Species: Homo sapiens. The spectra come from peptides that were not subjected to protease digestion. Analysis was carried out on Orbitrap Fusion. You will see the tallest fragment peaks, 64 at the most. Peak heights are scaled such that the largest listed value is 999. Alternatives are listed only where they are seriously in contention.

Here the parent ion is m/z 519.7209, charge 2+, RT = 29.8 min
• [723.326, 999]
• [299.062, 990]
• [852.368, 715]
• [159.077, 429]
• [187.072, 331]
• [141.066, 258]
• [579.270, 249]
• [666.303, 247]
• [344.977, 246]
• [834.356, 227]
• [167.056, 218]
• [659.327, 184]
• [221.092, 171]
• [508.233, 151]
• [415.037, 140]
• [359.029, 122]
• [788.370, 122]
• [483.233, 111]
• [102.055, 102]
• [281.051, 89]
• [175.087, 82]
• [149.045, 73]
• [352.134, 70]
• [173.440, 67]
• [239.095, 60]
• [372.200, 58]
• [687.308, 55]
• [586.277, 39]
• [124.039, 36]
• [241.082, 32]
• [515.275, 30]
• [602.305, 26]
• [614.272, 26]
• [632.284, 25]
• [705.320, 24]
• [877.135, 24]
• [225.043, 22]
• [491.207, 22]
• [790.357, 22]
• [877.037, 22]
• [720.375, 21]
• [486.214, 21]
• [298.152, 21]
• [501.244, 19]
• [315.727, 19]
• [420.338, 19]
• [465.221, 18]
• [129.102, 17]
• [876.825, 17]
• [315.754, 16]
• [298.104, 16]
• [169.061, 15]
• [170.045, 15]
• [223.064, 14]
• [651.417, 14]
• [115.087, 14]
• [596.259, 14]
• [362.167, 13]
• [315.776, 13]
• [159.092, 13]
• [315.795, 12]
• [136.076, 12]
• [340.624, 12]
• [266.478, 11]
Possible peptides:
1. GEEGSARM[Oxidation]W, probability 0.65
2. GEEGSARMW[Oxidation], probability 0.30
Protein: Cytochrome c oxidase subunit 6A1, mitochondrial (COX6A1, P12074)
Location: 30-38
Taxon: Homo sapiens
Labelled peaks for the first candidate:
352.13: y2
508.23: y3
579.27: y4
666.30: y5
723.33: y6
362.17: y6++
852.37: y7
491.21: y8++
187.07: b2
687.31: b7
515.28: y4-CH4SO
602.31: y5-CH4SO
659.33: y6-CH4SO
705.32: y6-H2O
788.37: y7-CH4SO
169.06: b2-H2O
298.10: b3-H2O
159.08: a2
372.20: GSAR internal
102.06: E immonium
159.09: W immonium